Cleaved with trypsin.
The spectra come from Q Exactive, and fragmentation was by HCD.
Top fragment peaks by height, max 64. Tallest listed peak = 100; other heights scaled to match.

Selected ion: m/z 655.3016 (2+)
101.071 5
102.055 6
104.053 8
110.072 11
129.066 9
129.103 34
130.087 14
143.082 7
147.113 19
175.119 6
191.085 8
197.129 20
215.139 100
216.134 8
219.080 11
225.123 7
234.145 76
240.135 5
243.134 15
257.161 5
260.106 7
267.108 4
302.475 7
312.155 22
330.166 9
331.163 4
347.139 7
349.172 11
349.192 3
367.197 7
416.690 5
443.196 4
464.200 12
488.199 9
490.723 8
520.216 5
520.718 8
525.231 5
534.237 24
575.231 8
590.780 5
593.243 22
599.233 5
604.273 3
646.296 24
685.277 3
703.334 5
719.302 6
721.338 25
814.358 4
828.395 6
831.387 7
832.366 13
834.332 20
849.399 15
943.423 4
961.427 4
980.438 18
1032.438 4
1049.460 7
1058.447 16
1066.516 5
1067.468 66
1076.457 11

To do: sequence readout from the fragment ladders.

The neutral mass of the precursor (m/z 655.3016, 2+) is 1308.589 Da.

Beginning at water plus a proton (19.018), read the y ions from the C-terminus:
y1 147.113: +128.095 = K
y2 234.145: +87.032 = S
y3 349.172: +115.027 = D
y4 464.200: +115.028 = D
y5 593.243: +129.043 = E
y6 721.338: +128.095 = K
y7 849.399: +128.061 = Q
y8 980.438: +131.039 = M
y9 1067.468: +87.030 = S
Step from the final y ion to the whole peptide (MH+): 242.13 = perhaps E + L/I, or K + N (order unknown)

b ladder, read from the N-terminal end, beginning with a proton (1.007):
b2 243.134: +242.127 = perhaps E + L/I, or K + N (order unknown)
b3 330.166: +87.032 = S
b ion 961.427: +631.261 = a gap (residues unknown)
b ion 1076.457: +115.030 = D
From the final b ion to the whole peptide (MH+ minus water): 215.13 = perhaps K + S (order unknown)

That gives [242.127 Da]SMQKEDDSK; these steps do not settle the rest.

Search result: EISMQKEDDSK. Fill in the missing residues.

The gap of 242.127 is EI, calculated 242.127.
Whole peptide: calculated 1308.587 Da, measured 1308.589.

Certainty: 0.99
Annotation: 101.071 [imm. Q] | 102.055 [a1] | 104.053 [imm. M] | 129.103 [y1-H2O] | 130.087 [y1-NH3] | 147.113 [y1] | 191.085 [internal-SM-CO] | 215.139 [a2] | 216.134 [y2-H2O] | 219.080 [internal-SM] | 225.123 [b2-H2O] | 234.145 [y2] | 243.134 [b2] | 257.161 [internal-QK] | 260.106 [internal-MQ] | 312.155 [b3-H2O] | 330.166 [b3] | 331.163 [y3-H2O] | 347.139 [internal-SMQ] | 349.172 [y3] | 416.690 [y7-NH3++] | 443.196 [b4-H2O] | 464.200 [y4] | 488.199 [internal-KEDD] | 490.723 [y8++] | 525.231 [y9-H2O++] | 534.237 [y9++] | 575.231 [y5-H2O] | 590.780 [y10++] | 593.243 [y5] | 646.296 [parent-H2O++] | 721.338 [y6] | 828.395 [b7-H2O] | 831.387 [y7-H2O] | 832.366 [y7-NH3] | 849.399 [y7] | 943.423 [b8-H2O] | 961.427 [b8] | 980.438 [y8] | 1049.460 [y9-H2O] | 1058.447 [b9-H2O] | 1067.468 [y9] | 1076.457 [b9]